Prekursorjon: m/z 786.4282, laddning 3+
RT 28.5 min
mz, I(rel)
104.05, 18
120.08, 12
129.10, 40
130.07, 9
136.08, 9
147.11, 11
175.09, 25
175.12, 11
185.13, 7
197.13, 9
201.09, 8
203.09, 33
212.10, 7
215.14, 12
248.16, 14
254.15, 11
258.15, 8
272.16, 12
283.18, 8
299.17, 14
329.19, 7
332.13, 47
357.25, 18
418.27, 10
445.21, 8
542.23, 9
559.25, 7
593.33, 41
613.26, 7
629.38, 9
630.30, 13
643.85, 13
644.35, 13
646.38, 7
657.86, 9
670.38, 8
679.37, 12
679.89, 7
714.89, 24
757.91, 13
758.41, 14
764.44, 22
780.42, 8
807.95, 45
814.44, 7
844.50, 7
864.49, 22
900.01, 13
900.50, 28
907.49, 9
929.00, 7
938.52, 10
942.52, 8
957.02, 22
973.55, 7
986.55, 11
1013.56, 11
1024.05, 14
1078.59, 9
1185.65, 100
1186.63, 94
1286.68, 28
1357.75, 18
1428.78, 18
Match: MAELNALSVAATPDQAKIDAVTK
How sure: good
Formula: C101H173N27O35S; Calculated mass: 2356.2308 Da; Share of listed intensity explained: 67%; Cleavages seen: 15 of 22; From protein: Zinc resistance protein (C3Y92_19455, A0A4P6HPR8); Position in protein: 76-98; Neutral mass: 2356.263 Da; Residues the ladder does not order: M1-A2, P13-K17, I18-D19, A20-V21
Peak labels:
  1185.65 y11
  332.13 b3
  807.95 y16++
  593.33 y11++
  129.10 y1-H2O
  203.09 b2
  1286.68 y12
  175.09 a2
  714.89 y14++
  957.02 y19++
  864.49 y17++
  764.44 y15++
  1357.75 y13
  104.05 Imm-M
  1428.78 y14
  248.16 y2
  299.17 internal-LNA
  644.35 y12++ 13C
  643.85 y12++
  630.30 b6
  900.01 y18++
  679.37 y13++
  272.16 internal-ALS
  254.15 internal-ALS-H2O
  147.11 y1
  1013.56 y20++
  418.27 y4
  542.23 b5-NH3
  201.09 internal-AE
  445.21 b4
  258.15 y5-H2O++
  670.38 y13-H2O++
  780.42 precursor-H2O+++
  185.13 internal-AL
  646.38 y6
  613.26 b6-NH3
  559.25 b5
  329.19 internal-SVAA

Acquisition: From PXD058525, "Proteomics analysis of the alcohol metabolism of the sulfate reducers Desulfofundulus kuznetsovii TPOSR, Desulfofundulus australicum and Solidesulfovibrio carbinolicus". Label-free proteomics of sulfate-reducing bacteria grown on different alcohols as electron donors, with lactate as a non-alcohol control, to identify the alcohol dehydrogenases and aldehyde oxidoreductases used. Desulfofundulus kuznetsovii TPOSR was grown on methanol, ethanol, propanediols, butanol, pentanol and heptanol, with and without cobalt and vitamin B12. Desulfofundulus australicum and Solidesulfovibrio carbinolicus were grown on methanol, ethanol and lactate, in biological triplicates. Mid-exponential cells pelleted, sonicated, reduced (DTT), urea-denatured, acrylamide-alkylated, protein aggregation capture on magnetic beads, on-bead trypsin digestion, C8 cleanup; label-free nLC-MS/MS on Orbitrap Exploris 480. Recorded for this sample: material: cells; genotype: wild type; treatment: electron donor: ethanol; dose: 20 mM; medium: sulfate basal medium with cobalt and vitamin B12; time: mid-exponential phase. Digestion protease: trypsin. The instrument in this experiment was Orbitrap Exploris 480; ions were fragmented by HCD.